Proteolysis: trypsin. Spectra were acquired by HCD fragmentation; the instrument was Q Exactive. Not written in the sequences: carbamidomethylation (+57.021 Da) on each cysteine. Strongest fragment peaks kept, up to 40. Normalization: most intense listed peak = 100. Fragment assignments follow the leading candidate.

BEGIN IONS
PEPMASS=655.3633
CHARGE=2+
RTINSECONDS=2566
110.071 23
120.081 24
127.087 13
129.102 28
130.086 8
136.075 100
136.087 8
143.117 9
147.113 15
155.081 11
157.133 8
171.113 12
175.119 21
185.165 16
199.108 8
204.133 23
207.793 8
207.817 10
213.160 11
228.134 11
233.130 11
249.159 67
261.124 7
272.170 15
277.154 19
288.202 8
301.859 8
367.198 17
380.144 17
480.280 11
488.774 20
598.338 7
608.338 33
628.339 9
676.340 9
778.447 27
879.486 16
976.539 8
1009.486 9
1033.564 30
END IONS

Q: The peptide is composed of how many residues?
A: Residue count: 13.

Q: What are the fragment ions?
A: 147.113 -> y1, 204.133 -> y2, 367.198 -> y3, 480.280 -> y4, 608.338 -> y6, 778.447 -> y8, 879.486 -> y9, 976.539 -> y10, 488.774 -> y10++, 1033.564 -> y11, 277.154 -> b2, 129.102 -> y1-H2O, 130.086 -> y1-NH3, 249.159 -> a2, 127.087 -> internal-GP-CO, 143.117 -> internal-GI-CO, 155.081 -> internal-GP, 171.113 -> internal-GI, 199.108 -> internal-PT, 228.134 -> internal-GIG, 136.075 -> imm(Y)

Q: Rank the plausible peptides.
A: LYGPTGIGALYGK (firm)

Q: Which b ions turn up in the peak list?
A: b2.

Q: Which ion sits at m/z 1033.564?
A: m/z 1033.564 is assigned as y11, that is, the last 11 residues (GPTGIGALYGK), charge 1+.